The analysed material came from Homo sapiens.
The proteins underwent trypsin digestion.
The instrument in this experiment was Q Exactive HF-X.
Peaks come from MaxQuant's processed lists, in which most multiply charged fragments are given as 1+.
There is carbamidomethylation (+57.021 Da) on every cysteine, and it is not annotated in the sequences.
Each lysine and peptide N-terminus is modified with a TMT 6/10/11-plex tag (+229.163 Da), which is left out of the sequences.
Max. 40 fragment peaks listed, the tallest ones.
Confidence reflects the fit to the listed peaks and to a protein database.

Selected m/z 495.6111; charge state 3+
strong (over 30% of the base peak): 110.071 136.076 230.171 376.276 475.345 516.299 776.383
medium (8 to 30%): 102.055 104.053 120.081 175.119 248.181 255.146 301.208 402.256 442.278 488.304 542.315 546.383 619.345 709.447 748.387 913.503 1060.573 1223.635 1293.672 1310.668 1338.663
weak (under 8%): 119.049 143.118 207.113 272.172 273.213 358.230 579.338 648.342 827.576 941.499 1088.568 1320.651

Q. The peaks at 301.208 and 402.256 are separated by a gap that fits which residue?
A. A gap of 101.048 fits threonine (T), residue mass 101.048.

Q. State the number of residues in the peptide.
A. 9 residues long.

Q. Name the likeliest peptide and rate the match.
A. ATNMEYAVK [very high, 99%]

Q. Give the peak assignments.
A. imm(Y) 136.076, y1 376.276, b3 516.299, intact tag 230.171, y2 475.345, b5 776.383, y3 546.383, imm(E) 102.055, imm(M) 104.053, b1 301.208, a5 748.387, y4 709.447, b2 402.256, a3 488.304, a1 273.213

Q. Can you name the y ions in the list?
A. y1, y2, y3 and y4.